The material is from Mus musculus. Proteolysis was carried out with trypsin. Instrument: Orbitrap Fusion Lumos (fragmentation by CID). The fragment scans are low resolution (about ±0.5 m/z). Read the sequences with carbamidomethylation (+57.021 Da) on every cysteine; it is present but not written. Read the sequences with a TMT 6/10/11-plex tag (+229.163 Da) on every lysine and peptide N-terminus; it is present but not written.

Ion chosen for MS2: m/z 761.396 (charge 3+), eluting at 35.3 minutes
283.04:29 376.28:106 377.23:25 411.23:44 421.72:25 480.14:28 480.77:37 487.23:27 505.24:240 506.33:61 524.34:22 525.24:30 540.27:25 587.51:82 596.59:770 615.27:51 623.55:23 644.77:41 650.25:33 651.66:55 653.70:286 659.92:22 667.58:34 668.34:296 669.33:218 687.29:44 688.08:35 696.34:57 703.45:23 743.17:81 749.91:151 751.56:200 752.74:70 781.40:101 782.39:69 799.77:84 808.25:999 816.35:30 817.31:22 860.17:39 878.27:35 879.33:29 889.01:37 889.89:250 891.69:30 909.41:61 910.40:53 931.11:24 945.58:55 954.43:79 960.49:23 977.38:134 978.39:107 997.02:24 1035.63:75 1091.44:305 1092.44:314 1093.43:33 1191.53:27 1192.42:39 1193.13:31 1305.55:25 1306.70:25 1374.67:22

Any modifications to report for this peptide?
No modifications to list.

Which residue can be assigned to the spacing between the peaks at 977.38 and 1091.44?
Taking the difference yields 114.06, in agreement with asparagine (N), residue mass 114.04.

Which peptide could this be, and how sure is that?
MVDESSVNPGQQLYEK (prob. 0.99)

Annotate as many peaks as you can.
ion	m/z
y1	376.28
y1 iso1	377.23
y2-H2O	487.23
y2	505.24
y2 iso1	506.33
y8^2	596.59
y3-H2O	650.25
y9^2	653.70
y3	668.34
b12^2	751.56
y4	781.40
b13^2	808.25
b6	878.27
b14^2	889.89
y5	909.41
b7	977.38
b7 iso1	978.39
b8	1091.44
y8	1191.53
y9	1305.55
y9 iso1	1306.70

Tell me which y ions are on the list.
y1, y2, y3, y4, y5, y8 and y9.

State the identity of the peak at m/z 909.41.
m/z 909.41 = y5; the last 5 residues (QLYEK), charge 1+.